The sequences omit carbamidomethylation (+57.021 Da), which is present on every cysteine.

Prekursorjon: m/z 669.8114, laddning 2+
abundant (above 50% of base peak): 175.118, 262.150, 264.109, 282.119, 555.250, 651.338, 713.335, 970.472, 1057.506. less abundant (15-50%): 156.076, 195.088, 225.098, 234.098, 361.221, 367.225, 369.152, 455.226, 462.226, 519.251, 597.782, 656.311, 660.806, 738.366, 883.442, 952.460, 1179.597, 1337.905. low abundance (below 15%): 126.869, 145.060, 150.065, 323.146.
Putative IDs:
1) SGHSSGLGHQESR, 99%
Modifications: none
Calculated mass: 1337.6072 Da
Precursor mass error: +0.8 ppm
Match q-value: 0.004
Species: Homo sapiens
Precursor neutral mass: 1337.608 Da
Order not shown by the fragments: S1-G2, G6-L7, Q10-E11
Interpreted peaks: y1 175.118, y2 262.150, y4 519.251, y5 656.311, y6 713.335, y8 883.442, y9 970.472, y10 1057.506, y11^2 597.782, b2 145.060, b3 282.119, b4 369.152, y9-H2O 952.460, b3-H2O 264.109, parent-H2O^2 660.806, internal GH 195.088, internal HS 225.098, internal GHQ 323.146

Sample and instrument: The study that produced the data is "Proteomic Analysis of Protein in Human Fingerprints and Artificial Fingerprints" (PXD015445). The biological source of the sample is Homo sapiens. Fingerprints collected from glass or metal in RapiGest; sonication, boiling, DTT reduction, iodoacetamide alkylation, trypsin digestion; nanoLC C18 on Q Exactive Plus, positive nanospray, data-dependent top-15 MS/MS. Protein cleavage by trypsin. The data were collected using HCD fragmentation.